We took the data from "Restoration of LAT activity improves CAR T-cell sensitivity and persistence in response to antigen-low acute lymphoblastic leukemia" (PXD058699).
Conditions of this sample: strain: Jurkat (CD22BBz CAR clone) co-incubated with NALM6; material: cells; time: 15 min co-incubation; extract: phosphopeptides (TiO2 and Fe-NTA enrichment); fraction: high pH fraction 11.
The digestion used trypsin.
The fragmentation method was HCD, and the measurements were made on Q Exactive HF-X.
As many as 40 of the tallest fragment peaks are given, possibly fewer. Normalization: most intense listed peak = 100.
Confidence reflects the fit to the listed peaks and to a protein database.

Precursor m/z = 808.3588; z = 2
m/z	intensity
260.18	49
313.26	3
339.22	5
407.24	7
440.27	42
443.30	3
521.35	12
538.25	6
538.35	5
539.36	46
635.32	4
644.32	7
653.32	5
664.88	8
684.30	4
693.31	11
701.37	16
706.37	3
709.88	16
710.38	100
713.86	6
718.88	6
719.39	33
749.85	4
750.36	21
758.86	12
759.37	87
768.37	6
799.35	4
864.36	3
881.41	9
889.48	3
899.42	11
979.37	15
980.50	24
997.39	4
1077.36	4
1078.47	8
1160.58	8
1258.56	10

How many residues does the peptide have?
Residues: 12.

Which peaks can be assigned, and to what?
m/z 759.37: precursor-98^2+
m/z 260.18: b2
m/z 539.36: y4
m/z 440.27: b4-98
m/z 979.37: b8-98
m/z 521.35: y4-18
m/z 1258.56: y10-98
m/z 1078.47: y8
m/z 538.25: b4
m/z 339.22: b3-18
m/z 684.30: b11-98^2+
m/z 1077.36: b8
m/z 799.35: precursor-18^2+
m/z 313.26: y2

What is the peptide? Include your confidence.
R[+6.0201]PPT[+79.9663]PC[+57.0215]S[+79.9663]DPER[+6.0201]K[+4.0251]
Reliability: 0.98
Also possible: none

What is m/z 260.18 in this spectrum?
At m/z 260.18 the ion is b2, which denotes the first 2 residues (RP), charge 1+.

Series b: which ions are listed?
b2, b4 and b8.